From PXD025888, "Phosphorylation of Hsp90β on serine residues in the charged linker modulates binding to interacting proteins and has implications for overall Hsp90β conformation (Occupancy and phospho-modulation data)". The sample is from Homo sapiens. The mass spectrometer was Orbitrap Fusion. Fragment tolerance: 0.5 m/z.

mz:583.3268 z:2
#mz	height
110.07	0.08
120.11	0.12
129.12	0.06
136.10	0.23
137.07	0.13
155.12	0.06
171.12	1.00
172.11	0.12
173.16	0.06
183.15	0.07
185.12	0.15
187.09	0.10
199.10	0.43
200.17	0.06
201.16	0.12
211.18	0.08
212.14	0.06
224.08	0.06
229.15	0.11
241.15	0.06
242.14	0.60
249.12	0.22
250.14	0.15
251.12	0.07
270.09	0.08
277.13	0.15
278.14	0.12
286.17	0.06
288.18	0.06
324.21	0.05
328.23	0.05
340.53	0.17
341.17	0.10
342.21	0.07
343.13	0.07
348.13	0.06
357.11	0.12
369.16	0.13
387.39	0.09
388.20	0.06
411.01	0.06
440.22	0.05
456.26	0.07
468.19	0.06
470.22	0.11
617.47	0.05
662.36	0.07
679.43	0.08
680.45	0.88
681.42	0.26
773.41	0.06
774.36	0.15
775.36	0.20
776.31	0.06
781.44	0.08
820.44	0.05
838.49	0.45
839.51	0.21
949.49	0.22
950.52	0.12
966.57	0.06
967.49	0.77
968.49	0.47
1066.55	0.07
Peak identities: 185.12 = y1+ +R(+10.01); 242.14 = y2+ +G; 357.11 = y3+ +D; 470.22 = y4+ +I; 680.45 = y6+ +PL; 341.17 = y6++; 781.44 = y7+ +T; 838.49 = y8+ +G; 967.49 = y9+ +E; 1066.55 = y10+ +V; 199.10 = b2+ +VV; 328.23 = b3+ +E; 224.08 = y2-H2O+; 662.36 = y6-H2O+; 820.44 = y8-H2O+; 949.49 = y9-H2O+; 468.19 = b5-H2O+; 171.12 = a2+; 681.42 = y6+ iso1; 839.51 = y8+ iso1; 968.49 = y9+ iso1
Peptide: VVEGTPLIDGR(+10.01)
P(correct): 0.99
Mods: a heavy SILAC label on R11; Cleavages seen: 9 of 10; Protein match: Delta(14)-sterol reductase LBR (LBR, Q14739); Location: 280-290; Order taken from the database: P6-L7